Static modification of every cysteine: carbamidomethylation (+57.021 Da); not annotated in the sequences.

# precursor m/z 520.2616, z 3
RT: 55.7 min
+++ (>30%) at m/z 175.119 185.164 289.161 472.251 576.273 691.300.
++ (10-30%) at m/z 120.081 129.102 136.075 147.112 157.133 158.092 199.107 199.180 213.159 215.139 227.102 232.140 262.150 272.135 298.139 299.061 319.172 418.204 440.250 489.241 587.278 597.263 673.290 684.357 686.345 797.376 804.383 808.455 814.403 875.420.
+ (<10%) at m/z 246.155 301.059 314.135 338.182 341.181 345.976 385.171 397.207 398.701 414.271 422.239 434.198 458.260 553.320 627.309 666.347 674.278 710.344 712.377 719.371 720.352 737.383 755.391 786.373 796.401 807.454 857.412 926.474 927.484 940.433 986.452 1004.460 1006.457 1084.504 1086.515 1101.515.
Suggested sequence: VLGTSPEAIDSAENR
P(correct): 99%
PTMs: none | Theoretical neutral mass: 1557.7635 Da | Precursor neutral mass: 1557.763 Da
Ions assigned:
- 175.119: y1
- 289.161: y2
- 418.204: y3
- 489.241: y4
- 576.273: y5
- 691.300: y6
- 804.383: y7
- 875.420: y8
- 1004.460: y9
- 1101.515: y10
- 213.159: b2
- 458.260: b5
- 684.357: b7
- 755.391: b8
- 158.092: y1-NH3
- 272.135: y2-NH3
- 673.290: y6-H2O
- 674.278: y6-NH3
- 786.373: y7-H2O
- 857.412: y8-H2O
- 986.452: y9-H2O
- 440.250: b5-H2O
- 666.347: b7-H2O
- 737.383: b8-H2O
- 185.164: a2
- 199.107: int PE-CO
- 227.102: int PE
- 298.139: int PEA
- 314.135: int SPE
- 385.171: int SPEA

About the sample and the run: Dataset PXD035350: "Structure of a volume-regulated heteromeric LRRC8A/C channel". The study covers Homo sapiens and Mus musculus. Affinity-purified complexes digested with iST kit, heavy peptides spiked in; nanoUPLC C18 column, 60 min gradient, Orbitrap Exploris 480 in PRM mode and DDA. Proteins were cut into peptides with trypsin. Run on Orbitrap Exploris 480.